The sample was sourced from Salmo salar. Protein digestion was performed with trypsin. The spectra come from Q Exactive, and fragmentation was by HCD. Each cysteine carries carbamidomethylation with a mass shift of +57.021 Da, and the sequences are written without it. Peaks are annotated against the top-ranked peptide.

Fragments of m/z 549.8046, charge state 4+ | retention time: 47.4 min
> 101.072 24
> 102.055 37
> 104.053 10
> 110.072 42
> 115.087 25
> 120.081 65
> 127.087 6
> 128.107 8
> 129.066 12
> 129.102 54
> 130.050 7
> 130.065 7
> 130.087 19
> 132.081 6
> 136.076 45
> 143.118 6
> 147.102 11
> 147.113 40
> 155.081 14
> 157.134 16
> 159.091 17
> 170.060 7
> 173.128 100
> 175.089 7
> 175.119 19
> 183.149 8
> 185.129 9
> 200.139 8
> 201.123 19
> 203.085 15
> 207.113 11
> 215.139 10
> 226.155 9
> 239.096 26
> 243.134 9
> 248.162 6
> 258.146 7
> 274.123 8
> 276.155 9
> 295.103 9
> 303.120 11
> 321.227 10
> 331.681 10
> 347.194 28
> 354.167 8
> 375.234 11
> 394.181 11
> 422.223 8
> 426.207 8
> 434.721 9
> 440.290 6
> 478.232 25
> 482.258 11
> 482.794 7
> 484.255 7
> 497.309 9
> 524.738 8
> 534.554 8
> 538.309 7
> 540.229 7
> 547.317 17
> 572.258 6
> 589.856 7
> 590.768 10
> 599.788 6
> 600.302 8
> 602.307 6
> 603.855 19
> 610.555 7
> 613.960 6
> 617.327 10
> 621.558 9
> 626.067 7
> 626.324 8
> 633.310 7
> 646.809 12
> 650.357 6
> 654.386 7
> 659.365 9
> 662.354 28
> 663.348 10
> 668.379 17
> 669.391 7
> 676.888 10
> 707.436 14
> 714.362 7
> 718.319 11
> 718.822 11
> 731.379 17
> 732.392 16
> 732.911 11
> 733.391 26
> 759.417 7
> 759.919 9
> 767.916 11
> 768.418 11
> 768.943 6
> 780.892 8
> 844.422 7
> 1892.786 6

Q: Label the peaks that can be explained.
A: 147.113 is y1; 276.155 is y2; 347.194 is y3; 478.232 is y4; 662.354 is y6; 331.681 is y6^2; 733.391 is y7; 226.155 is b2; 440.290 is b4; 497.309 is b5; 482.794 is b9^2; 547.317 is b10^2; 603.855 is b11^2; 668.379 is b12^2; 129.102 is y1-H2O; 130.087 is y1-NH3; 258.146 is y2-H2O; 844.422 is y8-NH3; 422.223 is y8-H2O^2; 321.227 is b3-H2O; 538.309 is b10-H2O^2; 759.417 is b14-NH3^2; 274.123 is internal AMA; 101.072 is Q immonium; 102.055 is E immonium; 104.053 is M immonium; 759.919 is b14-NH3^2 M+1

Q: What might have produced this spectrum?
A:
#1 KPLTGPLKEELEQALAMAEK (0.99)

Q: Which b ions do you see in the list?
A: b2, b4, b5, b9, b10, b11 and b12.

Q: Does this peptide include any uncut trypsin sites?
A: The enzyme failed to cut after K8, giving a count of 1.

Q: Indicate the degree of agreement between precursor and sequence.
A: +1.0 ppm, based on a calculated m/z of 549.8041.